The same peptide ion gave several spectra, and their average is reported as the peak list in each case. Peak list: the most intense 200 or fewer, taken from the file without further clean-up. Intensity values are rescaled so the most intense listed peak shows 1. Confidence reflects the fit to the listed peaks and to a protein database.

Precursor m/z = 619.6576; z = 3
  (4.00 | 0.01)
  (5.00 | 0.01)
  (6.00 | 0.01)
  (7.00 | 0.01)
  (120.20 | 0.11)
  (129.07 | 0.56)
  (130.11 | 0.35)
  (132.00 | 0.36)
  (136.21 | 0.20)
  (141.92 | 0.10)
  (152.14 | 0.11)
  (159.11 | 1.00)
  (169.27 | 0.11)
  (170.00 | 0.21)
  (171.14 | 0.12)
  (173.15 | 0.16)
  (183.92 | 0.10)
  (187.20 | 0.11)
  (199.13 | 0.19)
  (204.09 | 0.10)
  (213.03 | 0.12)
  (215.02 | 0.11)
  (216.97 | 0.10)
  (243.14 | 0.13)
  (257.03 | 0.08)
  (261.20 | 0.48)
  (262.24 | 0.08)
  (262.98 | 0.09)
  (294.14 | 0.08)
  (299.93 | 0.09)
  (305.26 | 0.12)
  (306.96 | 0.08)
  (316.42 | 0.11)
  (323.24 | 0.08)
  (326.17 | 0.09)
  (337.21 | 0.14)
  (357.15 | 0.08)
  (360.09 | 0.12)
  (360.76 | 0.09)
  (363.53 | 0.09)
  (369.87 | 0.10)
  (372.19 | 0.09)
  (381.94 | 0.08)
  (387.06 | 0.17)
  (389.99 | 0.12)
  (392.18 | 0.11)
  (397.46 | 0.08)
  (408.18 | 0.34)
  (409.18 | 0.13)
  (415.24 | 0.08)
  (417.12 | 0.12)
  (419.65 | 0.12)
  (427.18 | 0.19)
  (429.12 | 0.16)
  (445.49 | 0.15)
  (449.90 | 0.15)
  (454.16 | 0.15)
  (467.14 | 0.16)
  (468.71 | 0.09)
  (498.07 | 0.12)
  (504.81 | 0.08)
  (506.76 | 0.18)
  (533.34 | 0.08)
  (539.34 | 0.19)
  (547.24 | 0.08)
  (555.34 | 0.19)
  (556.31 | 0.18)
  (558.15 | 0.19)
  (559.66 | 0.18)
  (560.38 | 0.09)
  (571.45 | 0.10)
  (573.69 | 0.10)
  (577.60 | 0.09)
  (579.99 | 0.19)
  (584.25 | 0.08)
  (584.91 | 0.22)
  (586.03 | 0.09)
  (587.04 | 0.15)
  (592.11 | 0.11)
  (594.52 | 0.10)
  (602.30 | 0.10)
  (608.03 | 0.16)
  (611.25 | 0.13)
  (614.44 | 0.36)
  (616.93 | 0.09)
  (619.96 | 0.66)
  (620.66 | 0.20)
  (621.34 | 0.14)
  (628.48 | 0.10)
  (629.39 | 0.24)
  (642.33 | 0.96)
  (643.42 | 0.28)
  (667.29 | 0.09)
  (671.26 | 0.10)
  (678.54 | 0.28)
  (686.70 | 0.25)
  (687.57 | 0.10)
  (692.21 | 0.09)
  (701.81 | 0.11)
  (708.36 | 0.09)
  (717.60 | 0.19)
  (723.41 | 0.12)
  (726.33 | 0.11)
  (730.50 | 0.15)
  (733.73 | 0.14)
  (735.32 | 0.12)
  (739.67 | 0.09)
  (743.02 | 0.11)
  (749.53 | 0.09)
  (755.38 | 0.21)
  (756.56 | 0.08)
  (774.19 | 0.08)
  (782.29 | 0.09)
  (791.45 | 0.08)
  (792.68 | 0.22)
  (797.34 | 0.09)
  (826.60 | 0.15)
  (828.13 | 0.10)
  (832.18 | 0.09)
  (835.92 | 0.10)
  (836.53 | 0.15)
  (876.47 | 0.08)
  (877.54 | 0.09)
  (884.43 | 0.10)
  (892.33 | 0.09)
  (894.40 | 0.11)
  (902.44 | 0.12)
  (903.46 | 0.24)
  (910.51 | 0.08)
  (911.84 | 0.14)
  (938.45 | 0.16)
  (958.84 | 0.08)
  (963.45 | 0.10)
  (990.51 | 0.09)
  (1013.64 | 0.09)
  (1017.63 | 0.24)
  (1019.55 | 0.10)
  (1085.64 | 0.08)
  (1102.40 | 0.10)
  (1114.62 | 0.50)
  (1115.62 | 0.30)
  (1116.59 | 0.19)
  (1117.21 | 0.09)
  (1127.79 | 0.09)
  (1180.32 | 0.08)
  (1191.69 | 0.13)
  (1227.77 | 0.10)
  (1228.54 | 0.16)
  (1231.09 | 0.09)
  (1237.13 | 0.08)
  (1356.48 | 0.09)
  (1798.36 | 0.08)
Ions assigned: Imm-W (159.11) | y6 (642.33) | y1-18 (129.07) | y10 (1114.62) | y3 (261.20) | y11^2+ (614.44) | y4 (408.18) | y10 13C (1115.62) | y12^2+ (678.54) | y6 13C (643.42) | y14^2+ (792.68) | y7 (755.38) | y5 (555.34) | y4 13C (409.18) | y3-18 (243.14) | y8 (902.44) | Imm-F (120.20) | y15^2+ (835.92) | y2 (204.09) | a5 (602.30) | y7 13C (756.56)
Interpretation: WSDIKLPDFLSFFGGK
ID confidence: 99%
Other possibilities: n/a
Mods: none | Formula: C91H129N19O23 | Intensity explained: 29% | Bond coverage: 12 of 15 | From protein: PTS system N-acetylglucosamine-specific EIICBA component (nagE, P09323) | Species: Escherichia coli

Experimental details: Species of origin: Escherichia coli. MS/MS fragmentation: HCD. Fragment masses are of low resolution, good to about 0.5 m/z.